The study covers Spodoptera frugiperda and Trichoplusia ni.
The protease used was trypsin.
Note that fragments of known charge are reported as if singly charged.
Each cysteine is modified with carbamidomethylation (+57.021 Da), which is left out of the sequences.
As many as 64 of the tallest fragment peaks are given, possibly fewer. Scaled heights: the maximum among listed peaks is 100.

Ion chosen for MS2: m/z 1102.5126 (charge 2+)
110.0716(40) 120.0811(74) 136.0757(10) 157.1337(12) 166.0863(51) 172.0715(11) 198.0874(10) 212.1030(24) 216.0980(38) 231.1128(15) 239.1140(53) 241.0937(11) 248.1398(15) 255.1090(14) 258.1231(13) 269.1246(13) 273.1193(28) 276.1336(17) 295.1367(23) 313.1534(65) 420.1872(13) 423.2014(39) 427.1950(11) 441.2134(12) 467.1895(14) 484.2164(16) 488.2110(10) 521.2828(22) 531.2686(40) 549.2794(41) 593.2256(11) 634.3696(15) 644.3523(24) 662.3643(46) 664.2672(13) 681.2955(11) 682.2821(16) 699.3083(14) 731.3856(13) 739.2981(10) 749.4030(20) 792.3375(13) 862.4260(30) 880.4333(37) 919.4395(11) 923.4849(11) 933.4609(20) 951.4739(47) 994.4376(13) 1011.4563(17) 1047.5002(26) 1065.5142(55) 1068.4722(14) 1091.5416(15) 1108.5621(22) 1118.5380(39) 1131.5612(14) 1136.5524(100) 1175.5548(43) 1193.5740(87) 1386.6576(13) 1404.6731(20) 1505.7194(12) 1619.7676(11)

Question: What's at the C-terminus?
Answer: Phenylalanine [F].

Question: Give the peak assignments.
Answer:
- 166.0863: y1+ +F
- 313.1534: y2+ +F
- 441.2134: y3+ +Q
- 699.3083: y6+ +NGS
- 1011.4563: y9+ +PNT
- 1068.4722: y10+ +G
- 239.1140: b2+ +HT
- 549.2794: b6+
- 662.3643: b7+ +L
- 749.4030: b8+ +S
- 880.4333: b9+ +M
- 951.4739: b10+ +A
- 1065.5142: b11+ +N
- 1136.5524: b12+ +A
- 1193.5740: b13+ +G
- 1404.6731: b15+ +PN
- 1505.7194: b16+ +T
- 1619.7676: b17+ +N
- 423.2014: y3-H2O+
- 681.2955: y6-H2O+
- 682.2821: y6-NH3+
- 994.4376: y9-NH3+
- 531.2686: b6-H2O+
- 644.3523: b7-H2O+
- 731.3856: b8-H2O+
- 862.4260: b9-H2O+
- 933.4609: b10-H2O+
- 1047.5002: b11-H2O+
- 1118.5380: b12-H2O+
- 1175.5548: b13-H2O+
- 1386.6576: b15-H2O+
- 521.2828: a6+
- 634.3696: a7+
- 1108.5621: a12+
- 172.0715: internal-NG
- 198.0874: internal-NT-H2O
- 212.1030: internal-PN
- 216.0980: internal-NT
- 248.1398: internal-QF-CO
- 255.1090: internal-TNG-H2O
- 269.1246: internal-GPN
- 273.1193: internal-TNG
- 276.1336: internal-QF
- 420.1872: internal-GSQF
- 427.1950: internal-PNTN
- 484.2164: internal-PNTNG
- 110.0716: immonium H
- 120.0811: immonium F

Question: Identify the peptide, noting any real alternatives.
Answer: HTGPGVLSMANAGPNTNGSQFF
Match probability: 99%

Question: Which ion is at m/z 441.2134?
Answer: Ion: y3+. m/z: 441.2134. Corresponds to the last 3 residues (QFF), charge 1+.

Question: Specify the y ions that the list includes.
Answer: y1, y2, y3, y6, y9 and y10.

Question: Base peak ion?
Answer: The peak at m/z 1136.5524 is b12+: the first 12 residues (HTGPGVLSMANA), charge 1+.

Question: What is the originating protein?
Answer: Peptidyl-prolyl cis-trans isomerase (LOC118268330, A0A2H1V328, Spodoptera frugiperda), residues 92 to 113 (other genes whose proteins hold it: 1).